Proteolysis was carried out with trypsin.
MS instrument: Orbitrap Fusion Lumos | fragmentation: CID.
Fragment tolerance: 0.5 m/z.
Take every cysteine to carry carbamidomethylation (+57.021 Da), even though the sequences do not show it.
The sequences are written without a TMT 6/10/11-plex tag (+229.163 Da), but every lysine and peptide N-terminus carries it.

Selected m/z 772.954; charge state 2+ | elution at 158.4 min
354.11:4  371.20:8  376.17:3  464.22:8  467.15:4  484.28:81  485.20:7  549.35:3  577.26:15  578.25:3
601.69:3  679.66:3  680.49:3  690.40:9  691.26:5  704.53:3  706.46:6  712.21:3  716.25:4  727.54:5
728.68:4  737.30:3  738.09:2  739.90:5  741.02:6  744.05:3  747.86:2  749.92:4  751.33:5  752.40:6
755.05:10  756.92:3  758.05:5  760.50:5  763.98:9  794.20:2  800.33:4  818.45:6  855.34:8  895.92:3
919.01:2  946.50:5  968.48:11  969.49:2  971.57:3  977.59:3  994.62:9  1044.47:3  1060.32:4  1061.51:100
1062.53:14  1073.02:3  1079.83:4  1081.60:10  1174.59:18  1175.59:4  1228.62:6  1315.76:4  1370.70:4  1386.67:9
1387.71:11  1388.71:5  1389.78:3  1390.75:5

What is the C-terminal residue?
Arginine, written R.

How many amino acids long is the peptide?
It has 11 residues.

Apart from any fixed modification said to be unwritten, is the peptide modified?
No reportable modification.

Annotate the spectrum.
{"y3+": 371.20, "y4+": 484.28, "y7+": 855.34, "y8+": 968.48, "y9+": 1081.60, "y10+": 1228.62, "b2+": 464.22, "b3+": 577.26, "b4+": 690.40, "b5+": 818.45, "b6+": 946.50, "b7+": 1061.51, "b8+": 1174.59, "b10+": 1370.70, "y3-NH3+": 354.11, "y4-NH3+": 467.15, "b5-H2O+": 800.33, "b7-NH3+": 1044.47, "a3+": 549.35, "precursor-H2O++": 763.98, "y4+ isotope": 485.20, "b3+ isotope": 578.25, "b4+ isotope": 691.26, "y8+ isotope": 969.49, "b7+ isotope": 1062.53, "b8+ isotope": 1175.59}

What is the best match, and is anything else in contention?
SFIIQQDIPVR
Certainty: confident, 99%

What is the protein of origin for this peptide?
Murinoglobulin-1 (Mug1, P28665), residues 1432 to 1442.

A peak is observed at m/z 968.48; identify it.
The ion at m/z 968.48 is y8+, corresponding to the last 8 residues (IQQDIPVR), charge 1+.

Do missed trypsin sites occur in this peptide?
None.

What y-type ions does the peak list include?
y3, y4, y7, y8, y9 and y10.